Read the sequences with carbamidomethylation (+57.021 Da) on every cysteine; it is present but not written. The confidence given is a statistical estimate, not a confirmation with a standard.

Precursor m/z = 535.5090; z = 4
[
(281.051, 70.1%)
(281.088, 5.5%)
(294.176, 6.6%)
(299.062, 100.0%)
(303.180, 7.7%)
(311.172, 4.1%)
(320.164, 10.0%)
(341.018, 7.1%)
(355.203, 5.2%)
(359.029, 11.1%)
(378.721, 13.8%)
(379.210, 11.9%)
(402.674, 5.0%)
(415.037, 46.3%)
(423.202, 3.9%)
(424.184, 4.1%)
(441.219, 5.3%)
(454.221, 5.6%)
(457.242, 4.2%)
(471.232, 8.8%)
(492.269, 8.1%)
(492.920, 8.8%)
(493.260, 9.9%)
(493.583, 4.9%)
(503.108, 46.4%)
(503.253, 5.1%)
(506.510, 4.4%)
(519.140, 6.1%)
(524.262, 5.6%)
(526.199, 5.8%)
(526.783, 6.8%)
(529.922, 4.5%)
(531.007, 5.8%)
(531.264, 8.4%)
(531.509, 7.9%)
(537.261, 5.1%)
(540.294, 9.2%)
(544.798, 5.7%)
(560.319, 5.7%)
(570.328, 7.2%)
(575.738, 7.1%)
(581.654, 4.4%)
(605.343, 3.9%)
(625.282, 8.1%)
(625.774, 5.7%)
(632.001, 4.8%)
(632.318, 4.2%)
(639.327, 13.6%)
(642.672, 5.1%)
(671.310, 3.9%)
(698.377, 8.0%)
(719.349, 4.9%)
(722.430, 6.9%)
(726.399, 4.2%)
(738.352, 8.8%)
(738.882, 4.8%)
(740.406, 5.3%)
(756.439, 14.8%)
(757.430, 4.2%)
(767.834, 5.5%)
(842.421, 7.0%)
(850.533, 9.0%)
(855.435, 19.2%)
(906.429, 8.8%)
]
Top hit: SCHQAQSHDVVAVDLHAHK
Confidence in the match: high, 90%
Mods: only the fixed ones
Elemental formula: C89H139N31O29S
Mass error: -0.3 ppm
Matched intensity: 8%
Cleavages seen: 6 of 18
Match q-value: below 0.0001
Precursor neutral mass: 2138.007 Da
Matched peaks:
[
(281.051, 70.1%) [none]
(281.088, 5.5%) [none]
(294.176, 6.6%) [none]
(299.062, 100.0%) [none]
(303.180, 7.7%) [y5^2+]
(311.172, 4.1%) [none]
(320.164, 10.0%) [none]
(341.018, 7.1%) [none]
(355.203, 5.2%) [y3]
(359.029, 11.1%) [none]
(378.721, 13.8%) [none]
(379.210, 11.9%) [none]
(402.674, 5.0%) [none]
(415.037, 46.3%) [none]
(423.202, 3.9%) [none]
(424.184, 4.1%) [none]
(441.219, 5.3%) [none]
(454.221, 5.6%) [none]
(457.242, 4.2%) [none]
(471.232, 8.8%) [none]
(492.269, 8.1%) [y4]
(492.920, 8.8%) [none]
(493.260, 9.9%) [none]
(493.583, 4.9%) [none]
(503.108, 46.4%) [none]
(503.253, 5.1%) [none]
(506.510, 4.4%) [none]
(519.140, 6.1%) [none]
(524.262, 5.6%) [none]
(526.199, 5.8%) [b9^2+]
(526.783, 6.8%) [none]
(529.922, 4.5%) [none]
(531.007, 5.8%) [prec-18^4+]
(531.264, 8.4%) [none]
(531.509, 7.9%) [none]
(537.261, 5.1%) [none]
(540.294, 9.2%) [none]
(544.798, 5.7%) [none]
(560.319, 5.7%) [none]
(570.328, 7.2%) [none]
(575.738, 7.1%) [b10^2+]
(581.654, 4.4%) [none]
(605.343, 3.9%) [y5]
(625.282, 8.1%) [b11^2+]
(625.774, 5.7%) [none]
(632.001, 4.8%) [none]
(632.318, 4.2%) [none]
(639.327, 13.6%) [none]
(642.672, 5.1%) [none]
(671.310, 3.9%) [none]
(698.377, 8.0%) [none]
(719.349, 4.9%) [none]
(722.430, 6.9%) [none]
(726.399, 4.2%) [none]
(738.352, 8.8%) [none]
(738.882, 4.8%) [none]
(740.406, 5.3%) [none]
(756.439, 14.8%) [none]
(757.430, 4.2%) [none]
(767.834, 5.5%) [b14^2+]
(842.421, 7.0%) [none]
(850.533, 9.0%) [none]
(855.435, 19.2%) [none]
(906.429, 8.8%) [none]
]

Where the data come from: Sample organism: Myxococcus xanthus DK 1622. The sample: strain: DK1622 background; material: cells. Proteolysis was carried out with trypsin. Which instrument and fragmentation? Orbitrap Exploris 480 and HCD.